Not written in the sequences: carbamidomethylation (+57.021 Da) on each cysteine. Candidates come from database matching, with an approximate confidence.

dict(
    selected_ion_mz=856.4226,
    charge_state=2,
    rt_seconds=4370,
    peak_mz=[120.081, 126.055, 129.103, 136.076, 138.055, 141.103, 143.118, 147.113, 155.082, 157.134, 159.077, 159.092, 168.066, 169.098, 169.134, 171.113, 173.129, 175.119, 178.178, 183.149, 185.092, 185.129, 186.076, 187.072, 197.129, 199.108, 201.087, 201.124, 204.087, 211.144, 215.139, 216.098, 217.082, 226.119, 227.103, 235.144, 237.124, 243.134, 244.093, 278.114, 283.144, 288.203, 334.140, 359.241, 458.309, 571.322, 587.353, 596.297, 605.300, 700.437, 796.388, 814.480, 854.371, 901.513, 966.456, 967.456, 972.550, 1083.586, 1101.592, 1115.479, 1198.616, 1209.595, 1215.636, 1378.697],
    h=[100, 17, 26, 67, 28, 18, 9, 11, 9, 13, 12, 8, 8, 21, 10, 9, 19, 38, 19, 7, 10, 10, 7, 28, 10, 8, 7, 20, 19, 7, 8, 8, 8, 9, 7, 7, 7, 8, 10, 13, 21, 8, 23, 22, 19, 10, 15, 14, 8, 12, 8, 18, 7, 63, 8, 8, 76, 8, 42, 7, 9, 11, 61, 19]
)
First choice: GEFYNEASNLQ(+0.98)VAIR
Confidence: very high, 99%
Elemental formula: C75H114N20O26 | Error: +5.4 ppm | Matched intensity: 64% | Bonds covered: 13 of 14 | Neutral mass: 1710.831 Da
Peak assignments:
  120.08 imm. F
  136.08 imm. Y
  143.12 int VA-CO
  157.13 int AI-CO
  159.08 a(2)
  171.11 int VA
  175.12 y(1)
  185.13 int AI
  187.07 b(2)
  201.09 int EA
  215.14 int LQ(+0.98)-CO
  216.10 int NE-CO
  243.13 int LQ(+0.98)
  244.09 int NE
  278.11 int YN
  288.20 y(2)
  334.14 b(3)
  359.24 y(3)
  458.31 y(4)
  587.35 y(5)
  700.44 y(6)
  814.48 y(7)
  901.51 y(8)
  972.55 y(9)
  1083.59 y(10)-H2O
  1101.59 y(10)
  1198.62 y(11)-NH3
  1215.64 y(11)
  1378.70 y(12)

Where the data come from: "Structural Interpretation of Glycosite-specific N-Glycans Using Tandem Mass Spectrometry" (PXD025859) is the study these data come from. Conditions of this sample: organism: Mus musculus; material: brain; treatment: sialidase. Enzymatic digestion was performed using trypsin. Spectra were recorded on Orbitrap Fusion Lumos using HCD fragmentation.